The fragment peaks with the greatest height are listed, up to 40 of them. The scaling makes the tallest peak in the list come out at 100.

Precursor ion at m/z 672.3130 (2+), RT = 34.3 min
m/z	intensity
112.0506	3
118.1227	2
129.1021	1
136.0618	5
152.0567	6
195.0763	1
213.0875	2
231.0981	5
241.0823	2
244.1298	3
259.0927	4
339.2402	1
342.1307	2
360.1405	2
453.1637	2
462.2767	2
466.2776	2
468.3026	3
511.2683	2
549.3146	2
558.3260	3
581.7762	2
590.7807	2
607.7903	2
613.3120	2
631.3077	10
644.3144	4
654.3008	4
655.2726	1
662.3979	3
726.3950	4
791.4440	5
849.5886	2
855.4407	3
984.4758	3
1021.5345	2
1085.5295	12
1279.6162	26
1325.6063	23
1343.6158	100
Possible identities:
#1 EETEELM[Oxidation]RKY (confident, 99%)
Formula: C56H90N14O22S | Calculated monoisotopic mass: 1342.6075 Da | Mass error: +2.9 ppm | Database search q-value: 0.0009 | Residues the ladder does not order: R8-K9
Identified fragments:
231.0981	a2
241.0823	b2-H2O
259.0927	b2
342.1307	b3-H2O
360.1405	b3
466.2776	y3
549.3146	y4-CH4SO
581.7762	b9++
607.7903	y9++
613.3120	y4
662.3979	y5-CH4SO
726.3950	y5
791.4440	y6-CH4SO
855.4407	y6
984.4758	y7
1021.5345	y8-CH4SO
1085.5295	y8
1343.6158	prec

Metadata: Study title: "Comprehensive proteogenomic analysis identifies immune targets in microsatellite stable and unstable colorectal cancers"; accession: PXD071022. Sample: Homo sapiens. Recorded for this sample: material: primary tumor tissue (sigmoid colon); clinical group: colon adenocarcinoma; extract: HLA class I peptides (W6/32 immunoprecipitation). Measurement was carried out with no protease digestion. What were the spectra measured on? Orbitrap Ascend.